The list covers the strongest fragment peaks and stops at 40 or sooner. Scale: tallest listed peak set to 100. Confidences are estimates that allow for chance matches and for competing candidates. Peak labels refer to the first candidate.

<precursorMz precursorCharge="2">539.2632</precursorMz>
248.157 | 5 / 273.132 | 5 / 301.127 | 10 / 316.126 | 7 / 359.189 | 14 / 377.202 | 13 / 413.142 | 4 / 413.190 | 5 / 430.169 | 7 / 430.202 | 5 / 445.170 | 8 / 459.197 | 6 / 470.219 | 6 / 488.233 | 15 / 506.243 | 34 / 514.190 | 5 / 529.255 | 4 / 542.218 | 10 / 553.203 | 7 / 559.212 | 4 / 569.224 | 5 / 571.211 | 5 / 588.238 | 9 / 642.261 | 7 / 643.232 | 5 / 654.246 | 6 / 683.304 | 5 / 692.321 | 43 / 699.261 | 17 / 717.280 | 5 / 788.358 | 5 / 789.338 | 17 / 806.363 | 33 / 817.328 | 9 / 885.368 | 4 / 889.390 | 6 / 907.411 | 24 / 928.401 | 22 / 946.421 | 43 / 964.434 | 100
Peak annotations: y2+ = 248.157 | y3+ = 377.202 | y4+ = 506.243 | y5+ = 692.321 | y6+ = 806.363 | y7+ = 907.411 | y8+ = 964.434 | y3-H2O+ = 359.189 | y4-H2O+ = 488.233 | y6-H2O+ = 788.358 | y6-NH3+ = 789.338 | y8-H2O+ = 946.421 | b6-H2O+ = 683.304 | internal NW-CO = 273.132 | internal NW = 301.127 | internal WE = 316.126 | internal NWE = 430.169 | internal WEE = 445.170 | internal GTNW = 459.197 | internal NWEE = 559.212
Putative peptide: IGTNWEETK [99%]
Modified residues: none
Error: -1.8 ppm
Matched intensity: 73%
Bond coverage: 7 of 8
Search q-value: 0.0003
Observed mass: 1076.512 Da
Order not shown by the fragments: T8-K9

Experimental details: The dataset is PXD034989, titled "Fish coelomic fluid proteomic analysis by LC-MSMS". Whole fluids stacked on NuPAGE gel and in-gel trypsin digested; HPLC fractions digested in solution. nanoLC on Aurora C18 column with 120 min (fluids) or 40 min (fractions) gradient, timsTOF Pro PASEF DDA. The peptides come from proteins digested with trypsin. Recorded on timsTOF Pro.